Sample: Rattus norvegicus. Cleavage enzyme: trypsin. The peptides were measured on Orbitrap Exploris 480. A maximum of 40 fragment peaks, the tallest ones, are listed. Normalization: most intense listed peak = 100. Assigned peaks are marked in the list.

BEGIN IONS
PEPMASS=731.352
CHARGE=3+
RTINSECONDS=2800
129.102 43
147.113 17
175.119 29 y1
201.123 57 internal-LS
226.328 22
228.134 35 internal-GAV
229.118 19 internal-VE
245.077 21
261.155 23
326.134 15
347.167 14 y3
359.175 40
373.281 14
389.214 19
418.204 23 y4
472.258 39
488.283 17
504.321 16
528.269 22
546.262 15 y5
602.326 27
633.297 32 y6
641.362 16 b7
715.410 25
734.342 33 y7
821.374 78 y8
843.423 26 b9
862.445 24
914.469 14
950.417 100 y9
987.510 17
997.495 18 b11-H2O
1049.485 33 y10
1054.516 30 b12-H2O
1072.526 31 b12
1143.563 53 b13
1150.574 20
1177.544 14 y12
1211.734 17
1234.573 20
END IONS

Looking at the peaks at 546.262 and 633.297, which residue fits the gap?
Subtraction gives 87.035, which matches the residue mass of serine (S) (87.032).

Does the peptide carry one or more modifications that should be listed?
The answer is yes: deamidation on N9.

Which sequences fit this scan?
KAEGAALSN[+0.9840]ATGAVESTSQAGDR (prob. 98%)

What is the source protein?
Protein kinase C and casein kinase substrate in neurons protein 1 (Pacsin1, Q9Z0W5), residues 319 to 341.